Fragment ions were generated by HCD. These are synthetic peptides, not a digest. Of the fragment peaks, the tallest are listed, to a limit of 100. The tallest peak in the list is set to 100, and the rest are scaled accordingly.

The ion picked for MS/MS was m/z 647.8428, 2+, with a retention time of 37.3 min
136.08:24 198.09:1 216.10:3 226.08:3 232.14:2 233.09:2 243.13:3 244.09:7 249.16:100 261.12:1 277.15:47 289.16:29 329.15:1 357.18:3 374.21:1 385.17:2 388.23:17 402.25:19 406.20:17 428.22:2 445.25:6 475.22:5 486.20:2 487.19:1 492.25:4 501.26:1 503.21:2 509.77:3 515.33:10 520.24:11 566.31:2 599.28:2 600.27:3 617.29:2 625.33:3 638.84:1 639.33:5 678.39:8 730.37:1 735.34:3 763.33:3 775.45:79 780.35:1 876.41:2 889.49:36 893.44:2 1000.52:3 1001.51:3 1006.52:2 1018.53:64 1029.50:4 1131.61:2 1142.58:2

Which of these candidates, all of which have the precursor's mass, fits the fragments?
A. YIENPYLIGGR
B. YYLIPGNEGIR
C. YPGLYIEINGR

A
Matched b and y ions stand at 20 for A, 2 for B and 4 for C.

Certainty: secure
Fragment annotation:
136.08  imm Y
216.10  EN-28 internal
226.08  EN-18 internal
232.14  y2
243.13  IE internal
244.09  EN internal
249.16  a2
261.12  PY internal
277.15  b2
289.16  y3
357.18  IEN internal
374.21  PYL internal
388.23  y7^2
402.25  y4
406.20  b3
445.25  y8^2
492.25  a4
501.26  y9-17^2
503.21  b4-17
509.77  y9^2
515.33  y5
520.24  b4
566.31  y10^2
599.28  b5-18
600.27  b5-17
617.29  b5
638.84  parent-18^2
639.33  parent-17^2
678.39  y6
763.33  b6-17
775.45  y7
780.35  b6
876.41  b7-17
889.49  y8
893.44  b7
1000.52  y9-18
1001.51  y9-17
1006.52  b8
1018.53  y9
1131.61  y10